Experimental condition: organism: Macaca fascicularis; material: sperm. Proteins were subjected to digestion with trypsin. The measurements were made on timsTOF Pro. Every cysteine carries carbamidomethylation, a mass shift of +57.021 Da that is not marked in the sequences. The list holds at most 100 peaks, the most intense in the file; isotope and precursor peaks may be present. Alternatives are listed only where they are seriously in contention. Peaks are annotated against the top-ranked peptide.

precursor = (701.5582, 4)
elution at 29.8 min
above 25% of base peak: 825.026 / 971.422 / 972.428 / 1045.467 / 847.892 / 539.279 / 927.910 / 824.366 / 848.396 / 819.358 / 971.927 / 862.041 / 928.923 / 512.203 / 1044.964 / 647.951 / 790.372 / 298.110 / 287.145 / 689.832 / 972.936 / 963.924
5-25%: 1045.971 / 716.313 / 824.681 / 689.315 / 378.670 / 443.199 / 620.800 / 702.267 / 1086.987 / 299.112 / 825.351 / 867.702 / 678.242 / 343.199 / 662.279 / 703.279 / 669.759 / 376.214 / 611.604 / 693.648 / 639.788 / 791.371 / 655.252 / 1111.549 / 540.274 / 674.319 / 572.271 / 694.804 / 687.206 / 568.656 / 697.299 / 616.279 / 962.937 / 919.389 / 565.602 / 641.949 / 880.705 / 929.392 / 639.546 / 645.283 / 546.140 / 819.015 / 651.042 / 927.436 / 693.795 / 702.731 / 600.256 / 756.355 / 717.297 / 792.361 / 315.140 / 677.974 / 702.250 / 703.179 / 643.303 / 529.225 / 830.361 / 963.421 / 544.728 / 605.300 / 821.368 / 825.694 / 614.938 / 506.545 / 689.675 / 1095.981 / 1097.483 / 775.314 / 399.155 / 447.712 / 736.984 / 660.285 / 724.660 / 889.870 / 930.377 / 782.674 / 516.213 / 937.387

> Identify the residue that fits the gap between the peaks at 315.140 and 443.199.
It works out to 128.059, which fits glutamine (Q) (residue mass 128.059).

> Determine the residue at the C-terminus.
Residue: lysine (K).

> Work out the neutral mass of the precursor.
First m/z − 1.00728, then × 4: 2802.204 Da.

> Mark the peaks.
287.145: a(2) | 298.110: b(2)-NH3 | 315.140: b(2) | 376.214: y(3) | 443.199: b(3) | 516.213: internal NHYT | 539.279: y(4) | 565.602: y(14)^3 | 620.800: y(10)^2 | 647.951: y(16)^3 | 689.315: y(11)^2 | 697.299: precursor-NH3^4 | 790.372: y(6) | 791.371: y(6) M+1 | 830.361: y(21)^3 | 847.892: y(14)^2 | 848.396: y(14)^2 M+1 | 919.389: y(15)-NH3^2 | 927.436: y(7) | 927.910: y(15)^2 | 930.377: b(16)-NH3^2 | 971.422: y(16)^2 | 971.927: y(16)^2 M+1 | 972.428: y(16)^2 M+2 | 972.936: y(16)^2 M+3 | 1044.964: y(17)^2 | 1045.467: y(17)^2 M+1 | 1045.971: y(17)^2 M+2 | 1086.987: y(18)-NH3^2 | 1111.549: y(9)

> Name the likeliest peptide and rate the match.
WQQGNTFSCSVMHEALHNHYTQK (confident, 99%)

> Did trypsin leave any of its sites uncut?
Zero missed sites.

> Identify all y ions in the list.
y3, y4, y6, y7, y9, y10, y11, y14, y15, y16, y17 and y21.

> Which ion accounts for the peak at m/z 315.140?
Peak m/z 315.140 -> b(2): the first 2 residues (WQ), charge 1+.